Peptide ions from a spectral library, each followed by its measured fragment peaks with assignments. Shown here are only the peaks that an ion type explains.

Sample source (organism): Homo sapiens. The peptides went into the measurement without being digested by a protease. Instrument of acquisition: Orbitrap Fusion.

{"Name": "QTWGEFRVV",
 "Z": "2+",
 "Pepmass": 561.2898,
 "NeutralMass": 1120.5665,
 "mz_array": [120.080, 159.091, 212.103, 213.087, 230.113, 444.211, 493.749, 520.324, 649.368, 706.389, 892.468, 993.516],
 "intensity_array": [0.098, 0.345, 0.113, 0.064, 0.107, 0.088, 0.087, 0.429, 0.172, 0.945, 1.000, 0.282],
 "label": ["imm F", "imm W", "b(2)-H2O", "b(2)-NH3", "b(2)", "b(7)-H2O^2+", "b(8)-H2O^2+", "y(4)", "y(5)", "y(6)", "y(7)", "y(8)"]}
Assignment confidence: very strong